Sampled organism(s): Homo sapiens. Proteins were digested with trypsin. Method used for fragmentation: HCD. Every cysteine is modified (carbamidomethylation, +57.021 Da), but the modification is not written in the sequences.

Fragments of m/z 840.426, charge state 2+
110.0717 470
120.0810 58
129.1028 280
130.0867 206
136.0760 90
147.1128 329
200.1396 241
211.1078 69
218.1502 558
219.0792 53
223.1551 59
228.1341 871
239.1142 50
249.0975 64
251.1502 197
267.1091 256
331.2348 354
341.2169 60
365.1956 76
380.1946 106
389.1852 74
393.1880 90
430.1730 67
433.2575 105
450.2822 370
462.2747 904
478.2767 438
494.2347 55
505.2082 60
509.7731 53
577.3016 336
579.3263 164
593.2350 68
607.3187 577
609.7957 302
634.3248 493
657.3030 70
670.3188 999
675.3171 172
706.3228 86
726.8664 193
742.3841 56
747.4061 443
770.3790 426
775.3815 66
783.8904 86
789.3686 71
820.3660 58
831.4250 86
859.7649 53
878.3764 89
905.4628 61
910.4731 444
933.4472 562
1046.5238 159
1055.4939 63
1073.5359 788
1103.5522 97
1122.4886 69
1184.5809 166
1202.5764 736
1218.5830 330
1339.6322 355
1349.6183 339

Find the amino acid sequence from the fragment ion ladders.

The neutral mass of the precursor (m/z 840.426, 2+) is 1678.837 Da.

y ions read from the C-terminal end; the starting point is water plus a proton (19.018):
y1 147.1128: +128.0950 = K
y2 218.1502: +71.0374 = A
y3 331.2348: +113.0846 = L/I
y4 462.2747: +131.0399 = M
y5 577.3016: +115.0269 = maybe D
y6 634.3248: +57.0232 = G
y7 747.4061: +113.0813 = L/I
y8 910.4731: +163.0670 = Y
y9 1073.5359: +163.0628 = Y
y10 1202.5764: +129.0405 = E
y11 1339.6322: +137.0558 = H
From the last y ion up to MH+: 340.21 = an unread stretch

b series, N-terminal end first, starting from the mass of a proton (1.007):
b2 228.1341: +227.1268 = a gap consistent with A + R, or L/I + N, or Q + V
b3 341.2169: +113.0828 = L/I
b4 478.2767: +137.0598 = H
b5 607.3187: +129.0420 = E
b6 770.3790: +163.0603 = Y
b7 933.4472: +163.0682 = Y
b8 1046.5238: +113.0766 = L/I
b9 1103.5522: +57.0284 = G
b10 1218.5830: +115.0308 = maybe D
b11 1349.6183: +131.0353 = M
The gap from the last b ion to the whole peptide (MH+, less water) is 312.22, which corresponds to maybe R + R

Partial sequence: [227.1268]LHEYYLG[115.0308]MLAK. Any L could be I.

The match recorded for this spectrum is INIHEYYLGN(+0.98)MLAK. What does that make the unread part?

Gap 227.1268 -> IN (227.127)
Gap 115.0308 -> N(+0.98) (115.027)
Calculated mass 1678.839 Da; observed 1678.837 Da.

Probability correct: 0.99
What each peak is:
- 147.11: y1
- 218.15: y2
- 331.23: y3
- 462.27: y4
- 577.30: y5
- 634.32: y6
- 747.41: y7
- 910.47: y8
- 1073.54: y9
- 1202.58: y10
- 1339.63: y11
- 670.32: y11++
- 726.87: y12++
- 783.89: y13++
- 228.13: b2
- 341.22: b3
- 478.28: b4
- 607.32: b5
- 770.38: b6
- 933.45: b7
- 1046.52: b8
- 1103.55: b9
- 1218.58: b10
- 609.80: b10++
- 1349.62: b11
- 675.32: b11++
- 129.10: y1-H2O
- 130.09: y1-NH3
- 1184.58: y10-H2O
- 775.38: y13-NH3++
- 211.11: b2-NH3
- 200.14: a2
- 450.28: a4
- 579.33: a5
- 742.38: a6
- 831.43: parent-H2O++
- 223.16: int IH-CO
- 239.11: int HE-CO
- 249.10: int HE-H2O
- 251.15: int IH
- 267.11: int HE
- 365.20: int NIH
- 380.19: int IHE
- 430.17: int HEY
- 494.23: int NIHE
- 593.24: int HEYY
- 110.07: imm H
- 136.08: imm Y